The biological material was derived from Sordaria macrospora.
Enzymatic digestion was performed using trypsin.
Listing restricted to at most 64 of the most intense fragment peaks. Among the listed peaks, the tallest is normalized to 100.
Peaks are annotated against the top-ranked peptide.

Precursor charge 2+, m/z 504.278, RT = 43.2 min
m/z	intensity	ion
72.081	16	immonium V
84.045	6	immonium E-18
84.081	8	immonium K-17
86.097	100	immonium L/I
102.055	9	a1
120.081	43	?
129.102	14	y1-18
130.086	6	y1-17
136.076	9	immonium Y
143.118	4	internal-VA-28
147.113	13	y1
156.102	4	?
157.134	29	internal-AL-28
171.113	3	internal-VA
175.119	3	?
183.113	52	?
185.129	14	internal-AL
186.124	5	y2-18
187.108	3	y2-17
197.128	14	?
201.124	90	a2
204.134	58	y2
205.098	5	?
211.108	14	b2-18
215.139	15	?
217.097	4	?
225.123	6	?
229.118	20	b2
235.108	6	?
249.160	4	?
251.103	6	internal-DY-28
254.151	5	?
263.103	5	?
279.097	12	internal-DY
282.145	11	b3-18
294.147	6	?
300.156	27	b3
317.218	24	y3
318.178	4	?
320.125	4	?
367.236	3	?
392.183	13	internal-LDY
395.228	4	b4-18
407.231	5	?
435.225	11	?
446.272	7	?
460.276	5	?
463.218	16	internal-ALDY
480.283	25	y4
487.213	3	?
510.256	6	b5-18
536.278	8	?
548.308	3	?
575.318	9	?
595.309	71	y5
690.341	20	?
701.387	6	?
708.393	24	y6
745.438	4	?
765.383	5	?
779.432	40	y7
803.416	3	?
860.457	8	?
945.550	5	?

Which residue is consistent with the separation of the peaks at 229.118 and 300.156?
Delta = 71.038; match: alanine (A) (residue mass 71.037).

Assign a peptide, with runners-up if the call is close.
EVALDYIGK
Confidence in the match: probable, 90%

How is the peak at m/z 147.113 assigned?
m/z 147.113 is due to y1, that is, the last residue (K), charge 1+.

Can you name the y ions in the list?
y1, y2, y3, y4, y5, y6 and y7.

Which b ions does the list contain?
b2 and b3.

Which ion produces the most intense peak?
That peak, m/z 86.097, is immonium L/I: the immonium ion of leucine or isoleucine.